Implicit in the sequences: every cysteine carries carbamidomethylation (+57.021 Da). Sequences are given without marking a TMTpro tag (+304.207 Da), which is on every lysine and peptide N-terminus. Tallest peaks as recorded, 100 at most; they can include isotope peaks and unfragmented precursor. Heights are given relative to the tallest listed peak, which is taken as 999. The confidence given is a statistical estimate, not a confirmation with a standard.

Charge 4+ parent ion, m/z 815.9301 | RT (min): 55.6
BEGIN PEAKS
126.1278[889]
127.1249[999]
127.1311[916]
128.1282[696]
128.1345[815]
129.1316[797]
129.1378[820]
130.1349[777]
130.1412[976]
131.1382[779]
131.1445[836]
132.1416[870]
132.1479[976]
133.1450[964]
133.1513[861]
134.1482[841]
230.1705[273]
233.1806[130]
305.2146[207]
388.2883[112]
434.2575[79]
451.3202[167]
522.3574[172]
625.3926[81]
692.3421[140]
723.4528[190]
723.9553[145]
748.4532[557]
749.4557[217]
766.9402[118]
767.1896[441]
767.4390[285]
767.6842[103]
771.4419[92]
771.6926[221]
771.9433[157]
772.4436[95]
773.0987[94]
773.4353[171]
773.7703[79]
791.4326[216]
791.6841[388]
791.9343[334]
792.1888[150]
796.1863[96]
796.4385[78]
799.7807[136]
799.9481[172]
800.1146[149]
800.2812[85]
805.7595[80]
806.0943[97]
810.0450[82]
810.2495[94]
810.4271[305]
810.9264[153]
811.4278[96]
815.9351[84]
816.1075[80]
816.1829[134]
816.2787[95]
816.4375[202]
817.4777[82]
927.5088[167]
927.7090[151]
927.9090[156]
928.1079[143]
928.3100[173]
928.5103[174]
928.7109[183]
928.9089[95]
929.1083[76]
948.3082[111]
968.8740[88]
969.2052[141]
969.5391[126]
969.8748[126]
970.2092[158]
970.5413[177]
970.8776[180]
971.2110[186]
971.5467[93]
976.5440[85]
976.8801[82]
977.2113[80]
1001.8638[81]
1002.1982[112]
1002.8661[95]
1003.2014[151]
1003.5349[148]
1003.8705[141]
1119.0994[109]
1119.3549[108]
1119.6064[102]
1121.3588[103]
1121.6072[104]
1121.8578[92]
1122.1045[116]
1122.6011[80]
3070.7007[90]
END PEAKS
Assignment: EEEPEAEKS(ph)PVKS(ph)PEAK (confidence 0.99)
Modified residues: phosphorylation on S9 and phosphorylation on S13 | Molecular formula: C112[13C]28H232N24[15N]8O50P2 | Theoretical neutral mass: 3259.6772 Da | Error: +4.3 ppm | Share of listed intensity explained: 67% | Backbone bonds with an ion: 5 of 16 | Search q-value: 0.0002 | Protein's organism: Mus musculus | Residues the ladder does not order: P4-S13, P14-E15
Fragment annotation: 126.1278 -> tag reporter | 127.1249 -> tag reporter | 127.1311 -> tag reporter | 128.1282 -> tag reporter | 128.1345 -> tag reporter | 129.1316 -> tag reporter | 129.1378 -> tag reporter | 130.1349 -> tag reporter | 130.1412 -> tag reporter | 131.1382 -> tag reporter | 131.1445 -> tag reporter | 132.1416 -> tag reporter | 132.1479 -> tag reporter | 133.1450 -> tag reporter | 133.1513 -> tag reporter | 134.1482 -> tag reporter | 305.2146 -> tag ion | 434.2575 -> b1+ | 451.3202 -> y1+ | 522.3574 -> y2+ | 625.3926 -> y6-H3PO4++ | 692.3421 -> b3+ | 723.4528 -> y8-H3PO4++ | 723.9553 -> y8-H3PO4++ M+1 | 748.4532 -> y4+ | 749.4557 -> y4+ M+1 | 791.4326 -> precursor-H3PO4++++ | 791.6841 -> precursor-H3PO4++++ M+1 | 791.9343 -> precursor-H3PO4++++ M+2 | 792.1888 -> precursor-H3PO4++++ M+3 | 810.4271 -> b9-H3PO4++ | 810.9264 -> b9-H3PO4++ M+1 | 811.4278 -> b9-H3PO4++ M+2

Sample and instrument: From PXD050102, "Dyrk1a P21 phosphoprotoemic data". The sample was taken from Mus musculus. The sample: material: whole brain; time: postnatal day 21; extract: phosphopeptide immunoaffinity enrichment. Digested with trypsin. Fragmentation: HCD; instrument: Orbitrap Fusion.